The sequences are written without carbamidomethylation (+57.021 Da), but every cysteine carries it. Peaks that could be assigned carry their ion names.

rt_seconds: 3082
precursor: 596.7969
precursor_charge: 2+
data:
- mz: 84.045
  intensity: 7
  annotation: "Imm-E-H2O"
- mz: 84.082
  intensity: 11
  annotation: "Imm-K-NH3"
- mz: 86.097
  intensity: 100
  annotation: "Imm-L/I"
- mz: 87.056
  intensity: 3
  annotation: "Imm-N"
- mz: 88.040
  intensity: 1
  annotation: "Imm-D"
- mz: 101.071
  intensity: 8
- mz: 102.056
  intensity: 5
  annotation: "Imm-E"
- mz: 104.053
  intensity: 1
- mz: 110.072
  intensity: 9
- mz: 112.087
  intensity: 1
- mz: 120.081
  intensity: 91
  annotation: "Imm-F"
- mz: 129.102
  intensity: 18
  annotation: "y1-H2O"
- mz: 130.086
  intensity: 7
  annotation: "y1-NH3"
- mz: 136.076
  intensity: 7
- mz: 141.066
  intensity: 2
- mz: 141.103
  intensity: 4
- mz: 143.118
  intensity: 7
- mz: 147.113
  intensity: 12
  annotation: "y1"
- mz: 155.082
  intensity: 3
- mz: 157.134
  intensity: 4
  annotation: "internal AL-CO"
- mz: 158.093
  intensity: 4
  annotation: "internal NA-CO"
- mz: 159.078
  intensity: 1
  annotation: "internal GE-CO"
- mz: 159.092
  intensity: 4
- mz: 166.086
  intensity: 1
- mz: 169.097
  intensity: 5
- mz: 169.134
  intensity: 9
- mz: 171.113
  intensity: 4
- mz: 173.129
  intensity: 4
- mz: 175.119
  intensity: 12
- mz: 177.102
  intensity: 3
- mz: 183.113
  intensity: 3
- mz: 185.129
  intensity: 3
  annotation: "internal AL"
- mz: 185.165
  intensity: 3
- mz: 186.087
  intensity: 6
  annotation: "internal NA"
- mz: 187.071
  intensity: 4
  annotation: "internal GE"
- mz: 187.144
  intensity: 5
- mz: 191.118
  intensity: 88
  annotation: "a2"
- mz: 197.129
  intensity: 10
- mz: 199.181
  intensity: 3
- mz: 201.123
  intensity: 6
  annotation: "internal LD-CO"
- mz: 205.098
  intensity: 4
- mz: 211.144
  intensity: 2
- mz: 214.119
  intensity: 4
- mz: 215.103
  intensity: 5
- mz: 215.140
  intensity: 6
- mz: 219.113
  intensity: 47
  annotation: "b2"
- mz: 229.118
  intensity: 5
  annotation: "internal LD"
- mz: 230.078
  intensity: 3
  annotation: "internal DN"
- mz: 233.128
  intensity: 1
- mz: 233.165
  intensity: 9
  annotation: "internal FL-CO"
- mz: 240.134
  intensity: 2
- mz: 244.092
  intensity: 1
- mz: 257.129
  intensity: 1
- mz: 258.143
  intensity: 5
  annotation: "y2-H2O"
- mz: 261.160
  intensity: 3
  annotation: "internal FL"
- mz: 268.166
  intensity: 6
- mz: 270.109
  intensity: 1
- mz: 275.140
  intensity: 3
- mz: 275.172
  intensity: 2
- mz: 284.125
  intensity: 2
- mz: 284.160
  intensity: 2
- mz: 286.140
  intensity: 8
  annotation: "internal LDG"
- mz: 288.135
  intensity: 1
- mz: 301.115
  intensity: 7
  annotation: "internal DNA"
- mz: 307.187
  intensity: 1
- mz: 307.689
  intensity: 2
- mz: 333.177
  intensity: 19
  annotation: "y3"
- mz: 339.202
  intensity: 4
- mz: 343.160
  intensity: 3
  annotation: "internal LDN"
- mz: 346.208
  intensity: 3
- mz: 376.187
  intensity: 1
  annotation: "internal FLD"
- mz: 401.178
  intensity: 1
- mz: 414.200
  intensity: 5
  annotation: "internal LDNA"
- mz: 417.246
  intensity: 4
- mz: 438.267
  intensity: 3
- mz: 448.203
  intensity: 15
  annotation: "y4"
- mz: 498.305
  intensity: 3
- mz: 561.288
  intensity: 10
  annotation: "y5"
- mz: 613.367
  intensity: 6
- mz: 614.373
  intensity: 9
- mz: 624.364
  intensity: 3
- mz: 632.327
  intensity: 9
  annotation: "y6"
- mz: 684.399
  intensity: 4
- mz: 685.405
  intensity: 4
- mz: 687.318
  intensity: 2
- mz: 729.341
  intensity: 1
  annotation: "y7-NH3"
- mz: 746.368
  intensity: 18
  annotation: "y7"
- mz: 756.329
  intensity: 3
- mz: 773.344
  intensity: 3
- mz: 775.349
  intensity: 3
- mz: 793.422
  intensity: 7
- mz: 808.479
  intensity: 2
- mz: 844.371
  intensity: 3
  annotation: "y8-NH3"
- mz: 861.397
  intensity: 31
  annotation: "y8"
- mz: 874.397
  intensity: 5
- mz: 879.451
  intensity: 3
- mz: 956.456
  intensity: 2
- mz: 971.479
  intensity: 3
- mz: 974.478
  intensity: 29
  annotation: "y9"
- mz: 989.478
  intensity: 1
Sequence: AFLDNALDGEK
Match confidence: 0.99
Modified residues: none
Formula: C52H81N13O19
Monoisotopic mass: 1191.5772 Da
Backbone bonds with an ion: 8 of 10
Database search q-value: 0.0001
Protein match: SWIM zinc finger domain protein (MXAN_0141, Q1DFZ9)
Position in protein: 97-107
Measured neutral mass: 1191.579 Da
Residues whose order the peaks leave open: A1-F2, G9-E10

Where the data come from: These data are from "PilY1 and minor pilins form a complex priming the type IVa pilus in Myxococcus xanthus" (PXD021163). Source species: Myxococcus xanthus DK 1622. Proteins were digested with trypsin. Note that the instrument was Q Exactive.